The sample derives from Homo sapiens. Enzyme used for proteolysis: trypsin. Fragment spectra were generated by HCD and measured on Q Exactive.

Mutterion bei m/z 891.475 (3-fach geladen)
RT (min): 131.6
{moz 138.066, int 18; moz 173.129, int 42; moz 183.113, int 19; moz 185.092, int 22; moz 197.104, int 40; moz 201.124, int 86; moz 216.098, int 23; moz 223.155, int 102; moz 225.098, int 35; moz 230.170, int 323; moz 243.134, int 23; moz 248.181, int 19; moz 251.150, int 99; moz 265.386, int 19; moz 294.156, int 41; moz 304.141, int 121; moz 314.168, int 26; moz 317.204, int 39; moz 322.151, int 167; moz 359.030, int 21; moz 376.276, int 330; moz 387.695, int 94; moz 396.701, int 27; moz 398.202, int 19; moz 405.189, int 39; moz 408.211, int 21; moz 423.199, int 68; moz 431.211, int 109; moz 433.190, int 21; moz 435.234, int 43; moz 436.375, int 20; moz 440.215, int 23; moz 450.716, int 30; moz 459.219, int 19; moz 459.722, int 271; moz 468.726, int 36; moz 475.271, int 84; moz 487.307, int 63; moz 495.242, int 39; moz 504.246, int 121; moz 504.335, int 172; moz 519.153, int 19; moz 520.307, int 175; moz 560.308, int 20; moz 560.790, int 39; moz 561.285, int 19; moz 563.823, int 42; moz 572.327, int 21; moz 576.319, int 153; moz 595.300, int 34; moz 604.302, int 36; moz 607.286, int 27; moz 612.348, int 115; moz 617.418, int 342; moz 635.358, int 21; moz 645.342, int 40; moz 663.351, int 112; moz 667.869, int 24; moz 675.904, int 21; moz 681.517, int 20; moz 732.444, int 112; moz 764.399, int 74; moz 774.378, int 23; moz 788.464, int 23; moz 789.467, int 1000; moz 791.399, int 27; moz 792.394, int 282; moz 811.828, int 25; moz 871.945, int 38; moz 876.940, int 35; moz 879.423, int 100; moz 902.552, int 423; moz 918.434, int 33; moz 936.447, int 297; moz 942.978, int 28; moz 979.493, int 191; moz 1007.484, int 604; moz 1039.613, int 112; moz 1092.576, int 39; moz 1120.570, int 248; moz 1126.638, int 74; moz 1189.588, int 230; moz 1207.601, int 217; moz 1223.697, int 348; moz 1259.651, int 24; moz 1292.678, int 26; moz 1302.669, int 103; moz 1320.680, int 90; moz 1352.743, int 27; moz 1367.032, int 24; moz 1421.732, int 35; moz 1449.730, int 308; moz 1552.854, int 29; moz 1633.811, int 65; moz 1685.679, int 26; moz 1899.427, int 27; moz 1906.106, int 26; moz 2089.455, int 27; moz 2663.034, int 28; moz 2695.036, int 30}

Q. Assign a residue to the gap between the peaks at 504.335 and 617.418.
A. A difference of 113.083 is observed; it matches leucine or isoleucine (L/I), residue mass 113.084.

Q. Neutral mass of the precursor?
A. 2671.403 Da, obtained as 3 × (m/z − 1.00728).

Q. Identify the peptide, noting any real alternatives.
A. {"(+229.16)-SGTTSESGALSLEPSHIGDLQK(+229.16)": 0.99}

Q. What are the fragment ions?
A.
ion	m/z
y1	376.276
y2	504.335
y3	617.418
y4	732.444
y5	789.467
y6	902.552
y7	1039.613
y7²⁺	520.307
y8	1126.638
y8²⁺	563.823
y9	1223.697
y9²⁺	612.348
y10	1352.743
y12	1552.854
b1	317.204
b3	475.271
b4	576.319
b5	663.351
b6	792.394
b7	879.423
b8	936.447
b9	1007.484
b10	1120.570
b11	1207.601
b12	1320.680
b13	1449.730
b15	1633.811
y2-NH3	487.307
y10-H2O²⁺	667.869
b5-H2O	645.342
b6-H2O	774.378
b8-H2O	918.434
b11-H2O	1189.588
b12-H2O	1302.669
b16-H2O²⁺	876.940
a5	635.358
a6	764.399
a9	979.493
a10	1092.576
a13	1421.732
LS-CO internal	173.129
LS-H2O internal	183.113
PS internal	185.092
SH-CO internal	197.104
LS internal	201.124
SGA internal	216.098
HI-CO internal	223.155
SH internal	225.098
LE internal	243.134
HI internal	251.150
PSH-H2O internal	304.141
PSH internal	322.151
HIGD internal	423.199
PSHI internal	435.234
PSHIGD internal	607.286
intact tag	230.170

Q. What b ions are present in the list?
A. b1, b3, b4, b5, b6, b7, b8, b9, b10, b11, b12, b13 and b15.

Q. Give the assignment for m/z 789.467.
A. The ion y5 accounts for m/z 789.467: the last 5 residues (GDLQK), charge 1+.

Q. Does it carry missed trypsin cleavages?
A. Zero.

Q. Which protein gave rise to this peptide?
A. FMR1-interacting protein NUFIP2 (NUFIP2, Q7Z417), residues 582 to 603.